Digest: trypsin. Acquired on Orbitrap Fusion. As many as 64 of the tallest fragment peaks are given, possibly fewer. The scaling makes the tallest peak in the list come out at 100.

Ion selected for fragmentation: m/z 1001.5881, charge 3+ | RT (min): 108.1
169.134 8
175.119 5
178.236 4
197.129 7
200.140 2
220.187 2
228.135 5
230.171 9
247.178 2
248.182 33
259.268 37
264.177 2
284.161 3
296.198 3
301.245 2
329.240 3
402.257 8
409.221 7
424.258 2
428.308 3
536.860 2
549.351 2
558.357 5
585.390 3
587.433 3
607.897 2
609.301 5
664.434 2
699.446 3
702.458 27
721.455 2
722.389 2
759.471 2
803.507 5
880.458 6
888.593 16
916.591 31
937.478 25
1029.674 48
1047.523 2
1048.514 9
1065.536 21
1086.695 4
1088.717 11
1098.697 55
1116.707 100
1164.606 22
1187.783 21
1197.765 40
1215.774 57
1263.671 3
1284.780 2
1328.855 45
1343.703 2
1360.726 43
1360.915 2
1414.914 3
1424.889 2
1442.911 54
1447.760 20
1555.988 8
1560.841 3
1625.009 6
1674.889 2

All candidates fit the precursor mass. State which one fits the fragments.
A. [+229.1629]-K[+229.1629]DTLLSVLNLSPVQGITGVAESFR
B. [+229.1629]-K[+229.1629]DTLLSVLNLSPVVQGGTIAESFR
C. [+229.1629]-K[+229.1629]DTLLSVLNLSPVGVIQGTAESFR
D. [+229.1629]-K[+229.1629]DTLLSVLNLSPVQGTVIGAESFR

B ([+229.1629]-K[+229.1629]DTLLSVLNLSPVVQGGTIAESFR).

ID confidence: fairly confident, 90%
Fragment matches: y1 175.119, y3 409.221, y5 609.301, y6 722.389, y8 880.458, y9 937.478, y10 1065.536, y11 1164.606, y12 1263.671, y13 1360.726, y14 1447.760, y15 1560.841, y16 1674.889, b1 587.433, b2 702.458, b3 803.507, b3++ 402.257, b4 916.591, b5 1029.674, b6 1116.707, b7 1215.774, b8 1328.855, b9 1442.911, b10 1555.988, y10-H2O 1047.523, y10-NH3 1048.514, y13-NH3 1343.703, b6-H2O 1098.697, b7-H2O 1197.765, b9-H2O 1424.889, b11-H2O 1625.009, a4 888.593, a6 1088.717, a7 1187.783, a9 1414.914, internal PV-CO 169.134, internal PV 197.129, internal LN-CO 200.140, internal LN 228.135, internal SPV 284.161, internal PVV 296.198, internal PVVQ 424.258, whole tag 230.171